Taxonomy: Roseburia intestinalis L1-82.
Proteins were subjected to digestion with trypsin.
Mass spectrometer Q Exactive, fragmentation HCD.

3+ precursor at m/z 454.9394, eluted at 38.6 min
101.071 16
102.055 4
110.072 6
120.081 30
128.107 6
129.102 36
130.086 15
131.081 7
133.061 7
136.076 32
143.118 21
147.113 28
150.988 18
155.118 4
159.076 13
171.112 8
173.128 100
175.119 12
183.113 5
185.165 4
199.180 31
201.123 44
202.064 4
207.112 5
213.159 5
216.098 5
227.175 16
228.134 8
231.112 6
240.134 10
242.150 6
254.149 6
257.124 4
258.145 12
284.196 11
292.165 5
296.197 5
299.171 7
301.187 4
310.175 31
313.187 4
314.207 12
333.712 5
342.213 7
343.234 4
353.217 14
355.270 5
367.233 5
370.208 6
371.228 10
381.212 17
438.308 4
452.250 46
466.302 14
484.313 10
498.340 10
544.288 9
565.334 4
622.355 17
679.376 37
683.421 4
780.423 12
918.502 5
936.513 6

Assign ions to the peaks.
147.11 = y_1; 310.18 = y_2; 381.21 = y_3; 452.25 = y_4; 565.33 = y_5; 622.36 = y_6; 679.38 = y_7; 780.42 = y_8; 936.51 = y_10; 201.12 = b_2; 314.21 = b_3; 484.31 = b_5; 129.10 = y_1-18; 130.09 = y_1-17; 292.17 = y_2-18; 918.50 = y_10-18; 183.11 = b_2-18; 296.20 = b_3-18; 466.30 = b_5-18; 173.13 = a_2; 131.08 = internal TG-28; 143.12 = internal LG-28; 159.08 = internal TG; 171.11 = internal LG; 185.17 = internal VL-28; 199.18 = internal LL-28; 213.16 = internal VL; 216.10 = internal TGG; 227.18 = internal LL; 228.13 = internal GGI; 240.13 = internal GVT-18; 242.15 = internal GIA; 258.15 = internal GVT; 284.20 = internal LLG; 299.17 = internal GGIA; 313.19 = internal GIAA; 371.23 = internal LGVT; 136.08 = imm. Y

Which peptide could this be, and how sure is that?
TVLLGVTGGIAAYK [0.99]